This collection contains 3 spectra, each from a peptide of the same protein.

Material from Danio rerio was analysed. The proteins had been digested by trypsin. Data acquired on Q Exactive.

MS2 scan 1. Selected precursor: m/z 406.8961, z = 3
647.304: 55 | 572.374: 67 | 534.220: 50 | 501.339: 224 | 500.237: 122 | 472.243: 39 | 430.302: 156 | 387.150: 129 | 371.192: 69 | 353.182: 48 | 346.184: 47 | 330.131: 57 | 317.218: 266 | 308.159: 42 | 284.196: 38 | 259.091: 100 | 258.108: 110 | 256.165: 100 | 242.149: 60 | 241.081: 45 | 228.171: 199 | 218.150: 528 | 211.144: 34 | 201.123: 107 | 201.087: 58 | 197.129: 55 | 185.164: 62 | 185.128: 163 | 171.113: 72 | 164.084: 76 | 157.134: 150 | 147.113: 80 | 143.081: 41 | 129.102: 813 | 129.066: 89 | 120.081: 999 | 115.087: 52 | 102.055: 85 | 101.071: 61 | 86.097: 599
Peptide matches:
1) IGAEEFAALVKA [99%]
Assigned peaks:
647.304: 55 (b6+) | 572.374: 67 (y6+) | 534.220: 50 (unknown) | 501.339: 224 (y5+) | 500.237: 122 (b5+) | 472.243: 39 (a5+) | 430.302: 156 (y4+) | 387.150: 129 (int. GAEE) | 371.192: 69 (b4+) | 353.182: 48 (b4-H2O+) | 346.184: 47 (unknown) | 330.131: 57 (int. AEE) | 317.218: 266 (y3+) | 308.159: 42 (unknown) | 284.196: 38 (int. ALV) | 259.091: 100 (int. EE) | 258.108: 110 (int. GAE) | 256.165: 100 (int. AAL) | 242.149: 60 (b3+) | 241.081: 45 (int. EE-H2O) | 228.171: 199 (int. VK) | 218.150: 528 (y2+) | 211.144: 34 (unknown) | 201.123: 107 (y2-NH3+) | 201.087: 58 (int. AE) | 197.129: 55 (unknown) | 185.164: 62 (unknown) | 185.128: 163 (int. AL) | 171.113: 72 (b2+) | 164.084: 76 (unknown) | 157.134: 150 (int. AL-CO) | 147.113: 80 (unknown) | 143.081: 41 (int. AA) | 129.102: 813 (unknown) | 129.066: 89 (int. GA) | 120.081: 999 (imm(F)) | 115.087: 52 (int. AA-CO) | 102.055: 85 (imm(E)) | 101.071: 61 (int. GA-CO) | 86.097: 599 (imm(L/I))

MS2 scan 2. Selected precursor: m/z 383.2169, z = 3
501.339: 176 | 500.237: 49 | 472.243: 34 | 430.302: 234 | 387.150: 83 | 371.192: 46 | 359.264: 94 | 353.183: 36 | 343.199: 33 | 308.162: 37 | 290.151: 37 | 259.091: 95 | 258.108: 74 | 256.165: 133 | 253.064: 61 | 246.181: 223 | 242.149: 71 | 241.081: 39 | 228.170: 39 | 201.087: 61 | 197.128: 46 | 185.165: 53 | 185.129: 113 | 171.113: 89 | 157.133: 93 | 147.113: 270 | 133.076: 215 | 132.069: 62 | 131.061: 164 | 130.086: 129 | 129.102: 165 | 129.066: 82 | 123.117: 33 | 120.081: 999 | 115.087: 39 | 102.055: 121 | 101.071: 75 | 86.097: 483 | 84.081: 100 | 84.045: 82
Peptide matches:
1) IGAEEFAALVK [99%]
Assigned peaks:
501.339: 176 (y5+) | 500.237: 49 (b5+) | 472.243: 34 (a5+) | 430.302: 234 (y4+) | 387.150: 83 (int. GAEE) | 371.192: 46 (b4+) | 359.264: 94 (y3+) | 353.183: 36 (b4-H2O+) | 343.199: 33 (a4+) | 308.162: 37 (unknown) | 290.151: 37 (int. FAA) | 259.091: 95 (int. EE) | 258.108: 74 (int. GAE) | 256.165: 133 (int. AAL) | 253.064: 61 (unknown) | 246.181: 223 (y2+) | 242.149: 71 (b3+) | 241.081: 39 (int. EE-H2O) | 228.170: 39 (y2-H2O+) | 201.087: 61 (int. AE) | 197.128: 46 (unknown) | 185.165: 53 (unknown) | 185.129: 113 (int. AL) | 171.113: 89 (b2+) | 157.133: 93 (int. AL-CO) | 147.113: 270 (y1+) | 133.076: 215 (unknown) | 132.069: 62 (unknown) | 131.061: 164 (unknown) | 130.086: 129 (y1-NH3+) | 129.102: 165 (y1-H2O+) | 129.066: 82 (int. GA) | 123.117: 33 (unknown) | 120.081: 999 (imm(F)) | 115.087: 39 (unknown) | 102.055: 121 (imm(E)) | 101.071: 75 (int. GA-CO) | 86.097: 483 (imm(L/I)) | 84.081: 100 (imm(K-NH3)) | 84.045: 82 (imm(E-H2O))

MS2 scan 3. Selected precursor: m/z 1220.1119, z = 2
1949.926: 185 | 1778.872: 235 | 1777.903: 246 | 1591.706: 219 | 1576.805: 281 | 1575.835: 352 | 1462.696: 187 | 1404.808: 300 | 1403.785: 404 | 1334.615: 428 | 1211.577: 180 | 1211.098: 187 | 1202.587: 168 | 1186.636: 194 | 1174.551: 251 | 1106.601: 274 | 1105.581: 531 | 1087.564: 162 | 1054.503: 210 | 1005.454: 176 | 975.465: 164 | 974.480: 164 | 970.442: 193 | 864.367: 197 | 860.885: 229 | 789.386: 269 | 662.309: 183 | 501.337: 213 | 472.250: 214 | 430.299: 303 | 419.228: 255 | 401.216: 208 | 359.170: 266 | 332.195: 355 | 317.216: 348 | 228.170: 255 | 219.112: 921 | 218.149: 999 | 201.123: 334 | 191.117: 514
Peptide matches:
1) AFLSAGDSDGDGKIGAEEFAALVKA [99%]
Assigned peaks:
1949.926: 185 (y20+) | 1778.872: 235 (unknown) | 1777.903: 246 (y18+) | 1591.706: 219 (b17+) | 1576.805: 281 (unknown) | 1575.835: 352 (y16+) | 1462.696: 187 (b16+) | 1404.808: 300 (unknown) | 1403.785: 404 (y14+) | 1334.615: 428 (b14+) | 1211.577: 180 (p-NH3++) | 1211.098: 187 (p-H2O++) | 1202.587: 168 (unknown) | 1186.636: 194 (unknown) | 1174.551: 251 (unknown) | 1106.601: 274 (unknown) | 1105.581: 531 (y11+) | 1087.564: 162 (y11-H2O+) | 1054.503: 210 (y22++) | 1005.454: 176 (b21++) | 975.465: 164 (y20++) | 974.480: 164 (unknown) | 970.442: 193 (unknown) | 864.367: 197 (b9+) | 860.885: 229 (b18++) | 789.386: 269 (unknown) | 662.309: 183 (b7+) | 501.337: 213 (y5+) | 472.250: 214 (b5-H2O+) | 430.299: 303 (y4+) | 419.228: 255 (b4+) | 401.216: 208 (b4-H2O+) | 359.170: 266 (unknown) | 332.195: 355 (b3+) | 317.216: 348 (y3+) | 228.170: 255 (int. VK) | 219.112: 921 (b2+) | 218.149: 999 (y2+) | 201.123: 334 (y2-NH3+) | 191.117: 514 (a2+)

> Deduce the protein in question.
Parvalbumin (pvalb1, Q804W0).

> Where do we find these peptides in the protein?
AFLSAGDSDGDGKIGAEEFAALVKA (85-109), IGAEEFAALVK (98-108), IGAEEFAALVKA (98-109).

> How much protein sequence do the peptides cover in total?
Of the 109 residues in the protein, the peptides cover 25, or 23%.